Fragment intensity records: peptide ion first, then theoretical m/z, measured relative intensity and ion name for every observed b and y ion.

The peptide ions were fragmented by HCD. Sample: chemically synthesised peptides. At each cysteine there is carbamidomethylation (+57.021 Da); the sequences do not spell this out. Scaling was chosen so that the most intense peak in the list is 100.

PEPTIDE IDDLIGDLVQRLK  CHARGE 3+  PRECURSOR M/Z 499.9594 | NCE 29
147.11:2 <y1>
229.12:23 <b2>
260.20:1 <y2>
344.15:22 <b3>
378.76:4 <y6^2>
416.30:2 <y3>
436.27:1 <y7^2>
457.23:5 <b4>
464.78:18 <y8^2>
521.32:29 <y9^2>
544.36:6 <y4>
577.87:15 <y10^2>
635.38:60 <y11^2>
643.42:5 <y5>
692.89:100 <y12^2>
742.36:1 <b7>
756.51:4 <y6>
871.54:2 <y7>
928.56:10 <y8>
1041.64:2 <y9>

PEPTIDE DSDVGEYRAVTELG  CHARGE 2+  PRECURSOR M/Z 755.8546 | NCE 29
189.12:45 <y2>
203.07:13 <b2>
318.09:100 <b3>
318.17:5 <y3>
417.16:20 <b4>
419.21:7 <y4>
461.70:2 <b8^2>
474.18:5 <b5>
497.22:5 <b9^2>
546.75:6 <b10^2>
597.28:9 <b11^2>
603.23:7 <b6>
661.80:7 <b12^2>
718.34:2 <b13^2>
745.42:9 <y7>
766.29:1 <b7>
908.48:24 <y8>
922.39:9 <b8>
993.43:17 <b9>
1037.53:12 <y9>
1092.50:47 <b10>
1094.55:97 <y10>
1193.54:30 <b11>
1308.64:4 <y12>
1322.59:87 <b12>

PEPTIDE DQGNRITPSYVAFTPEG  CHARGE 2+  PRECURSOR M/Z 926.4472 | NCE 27
205.08:3 <y2>
302.13:100 <y3>
403.18:21 <y4>
485.24:1 <b9^2>
550.25:1 <y5>
566.77:12 <b10^2>
571.26:1 <b5>
616.31:16 <b11^2>
621.29:2 <y6>
651.83:21 <b12^2>
684.34:3 <b6>
725.36:5 <b13^2>
775.88:11 <b14^2>
776.39:4 <y14^2>
785.39:15 <b7>
969.47:2 <b9>
1067.50:1 <y10>
1132.54:9 <b10>
1231.61:17 <b11>
1302.64:17 <b12>
1449.71:18 <b13>
1550.76:35 <b14>
1551.78:15 <y14>

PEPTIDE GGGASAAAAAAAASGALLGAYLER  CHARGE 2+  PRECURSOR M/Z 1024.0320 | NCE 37
115.05:2 <b2>
172.07:15 <b3>
175.12:68 <y1>
243.11:26 <b4>
304.16:14 <y2>
330.14:14 <b5>
401.18:17 <b6>
417.25:17 <y3>
472.22:27 <b7>
543.25:35 <b8>
580.31:25 <y4>
614.29:26 <b9>
646.35:3 <y13^2>
651.35:14 <y5>
685.33:22 <b10>
708.37:57 <y6>
756.36:13 <b11>
821.45:25 <y7>
827.40:5 <b12>
934.54:22 <y8>
1005.57:13 <y9>
1062.59:53 <y10>
1149.63:75 <y11>
1220.66:87 <y12>
1291.70:100 <y13>
1362.74:100 <y14>
1433.77:86 <y15>
1504.81:71 <y16>
1575.85:48 <y17>
1646.89:22 <y18>
1717.92:6 <y19>

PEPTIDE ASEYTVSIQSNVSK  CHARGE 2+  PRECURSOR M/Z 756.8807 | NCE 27
147.11:3 <y1>
159.08:6 <b2>
234.14:13 <y2>
288.12:17 <b3>
333.21:4 <y3>
447.26:5 <y4>
451.18:7 <b4>
534.29:14 <y5>
552.23:9 <b5>
613.32:2 <y11^2>
651.30:4 <b6>
662.35:28 <y6>
738.33:2 <b7>
775.43:22 <y7>
862.46:100 <y8>
961.53:45 <y9>
1062.58:51 <y10>
1225.64:20 <y11>
1279.62:1 <b12>
1354.68:2 <y12>

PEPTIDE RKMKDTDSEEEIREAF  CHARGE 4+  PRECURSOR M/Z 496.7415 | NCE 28
166.09:100 <y1>
237.12:4 <y2>
318.18:2 <y5^2>
321.50:2 <b8^3>
364.51:4 <b9^3>
382.70:2 <y6^2>
407.52:6 <b10^3>
438.22:2 <b7^2>
450.54:4 <b11^3>
481.74:20 <b8^2>
522.27:22 <y4>
540.27:8 <b13^3>
546.26:36 <b9^2>
583.28:39 <b14^3>
606.96:67 <b15^3>
610.78:29 <b10^2>
635.35:29 <y5>
675.30:19 <b11^2>
764.39:15 <y6>
874.42:4 <b14^2>
893.44:2 <y7>

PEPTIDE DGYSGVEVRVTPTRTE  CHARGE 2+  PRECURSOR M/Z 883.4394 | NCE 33
249.11:2 <y2>
336.12:4 <b3>
423.15:2 <b4>
480.17:2 <b5>
529.80:24 <y9^2>
579.24:2 <b6>
603.31:7 <y5>
672.37:2 <y12^2>
704.36:7 <y6>
708.28:2 <b7>
715.88:2 <y13^2>
759.39:10 <b14^2>
797.42:3 <y14^2>
803.43:6 <y7>
809.91:5 <b15^2>
825.93:100 <y15^2>
963.45:3 <b9>
1062.52:1 <b10>
1163.57:4 <b11>

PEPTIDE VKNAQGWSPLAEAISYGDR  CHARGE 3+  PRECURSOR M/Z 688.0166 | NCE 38
175.12:49 <y1>
228.17:8 <b2>
347.17:14 <y3>
510.23:32 <y4>
541.31:7 <b5>
597.26:100 <y5>
641.33:3 <b12^2>
710.35:59 <y6>
781.38:56 <y7>
784.41:4 <b7>
871.44:17 <b8>
910.43:46 <y8>
981.46:54 <y9>
1094.55:12 <y10>
1191.60:10 <y11>

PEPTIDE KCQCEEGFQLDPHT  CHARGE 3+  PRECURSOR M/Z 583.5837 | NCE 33
120.07:74 <y1>
129.07:5 <y2^2>
257.12:23 <y2>
289.13:5 <b2>
354.18:100 <y3>
417.19:8 <b3>
469.20:12 <y4>
577.22:5 <b4>
582.29:22 <y5>
706.26:13 <b5>
710.35:11 <y6>
835.31:8 <b6>
892.33:35 <b7>
914.44:5 <y8>
1039.40:8 <b8>

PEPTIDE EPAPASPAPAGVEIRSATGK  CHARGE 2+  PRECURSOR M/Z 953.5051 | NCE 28
204.13:4 <y2>
227.10:2 <b2>
298.14:3 <b3>
305.18:6 <y3>
463.25:2 <y5>
466.23:3 <b5>
553.26:12 <b6>
593.33:7 <y12^2>
619.35:5 <y6>
677.38:19 <y14^2>
720.89:14 <y15^2>
721.35:9 <b8>
732.44:6 <y7>
804.94:100 <y17^2>
840.46:29 <y18^2>
851.94:3 <b18^2>
861.48:7 <y8>
880.45:4 <b19^2>
888.98:29 <y19^2>
1017.57:7 <y10>
1045.53:2 <b12>
1088.61:2 <y11>
1185.66:35 <y12>
1256.70:4 <y13>
1353.75:47 <y14>
1440.78:9 <y15>
1511.82:1 <y16>
1608.87:4 <y17>

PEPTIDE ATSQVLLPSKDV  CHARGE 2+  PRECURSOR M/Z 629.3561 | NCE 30
118.09:4 <y1>
173.09:4 <b2>
233.11:4 <y2>
361.21:9 <y3>
388.18:3 <b4>
448.24:6 <y4>
487.25:6 <b5>
545.29:100 <y5>
600.34:7 <b6>
658.38:28 <y6>
713.42:4 <b7>
771.46:22 <y7>
870.53:9 <y8>
1140.63:3 <b11>

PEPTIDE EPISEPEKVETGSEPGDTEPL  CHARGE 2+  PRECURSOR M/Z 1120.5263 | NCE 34
132.10:6 <y1>
227.10:11 <b2>
229.15:100 <y2>
340.19:4 <b3>
427.22:4 <b4>
556.26:4 <b5>
728.35:14 <y7>
910.45:2 <b8>
1009.52:4 <b9>
1138.56:3 <b10>
1239.61:1 <b11>
1383.66:2 <b13>
1512.71:5 <b14>